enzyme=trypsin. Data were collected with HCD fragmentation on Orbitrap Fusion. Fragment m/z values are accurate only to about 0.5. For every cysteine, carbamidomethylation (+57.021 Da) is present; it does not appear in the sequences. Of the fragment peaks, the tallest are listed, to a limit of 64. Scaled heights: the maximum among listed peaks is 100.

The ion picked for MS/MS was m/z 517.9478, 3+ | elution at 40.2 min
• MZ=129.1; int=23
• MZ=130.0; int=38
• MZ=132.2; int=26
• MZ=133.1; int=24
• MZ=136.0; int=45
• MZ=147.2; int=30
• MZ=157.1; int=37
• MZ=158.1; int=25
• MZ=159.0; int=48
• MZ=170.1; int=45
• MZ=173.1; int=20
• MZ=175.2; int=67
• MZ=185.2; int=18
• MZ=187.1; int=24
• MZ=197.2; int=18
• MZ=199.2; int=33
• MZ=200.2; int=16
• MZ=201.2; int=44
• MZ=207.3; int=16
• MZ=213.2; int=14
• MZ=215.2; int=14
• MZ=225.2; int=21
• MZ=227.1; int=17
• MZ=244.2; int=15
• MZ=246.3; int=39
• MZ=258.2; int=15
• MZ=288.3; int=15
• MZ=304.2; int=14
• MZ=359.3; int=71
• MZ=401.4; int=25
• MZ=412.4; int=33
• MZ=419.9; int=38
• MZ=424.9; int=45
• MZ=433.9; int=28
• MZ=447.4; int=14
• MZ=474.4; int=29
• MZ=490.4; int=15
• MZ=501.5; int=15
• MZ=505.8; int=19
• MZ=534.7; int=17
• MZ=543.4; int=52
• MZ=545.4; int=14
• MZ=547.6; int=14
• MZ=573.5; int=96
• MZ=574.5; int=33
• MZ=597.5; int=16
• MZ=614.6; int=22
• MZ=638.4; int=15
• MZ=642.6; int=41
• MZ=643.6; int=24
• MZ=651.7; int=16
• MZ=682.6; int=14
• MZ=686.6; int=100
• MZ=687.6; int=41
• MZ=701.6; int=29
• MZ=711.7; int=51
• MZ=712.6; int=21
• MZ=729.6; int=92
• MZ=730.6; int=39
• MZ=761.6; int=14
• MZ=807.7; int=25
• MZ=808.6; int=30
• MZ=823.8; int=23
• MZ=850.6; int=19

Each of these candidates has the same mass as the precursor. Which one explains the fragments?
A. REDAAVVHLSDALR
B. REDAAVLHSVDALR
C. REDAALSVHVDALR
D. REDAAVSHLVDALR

It's D: REDAAVSHLVDALR.

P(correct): 0.99
Explained peaks: 175.2 is y1, 288.3 is y2, 359.3 is y3, 474.4 is y4, 573.5 is y5, 686.6 is y6, 823.8 is y7, 412.4 is y7^2, 505.8 is y9^2, 401.4 is b3, 201.2 is b3^2, 543.4 is b5, 642.6 is b6, 729.6 is b7, 433.9 is b8^2, 490.4 is b9^2, 597.5 is b11^2, 258.2 is a2, 574.5 is y5 iso1, 687.6 is y6 iso1, 730.6 is b7 iso1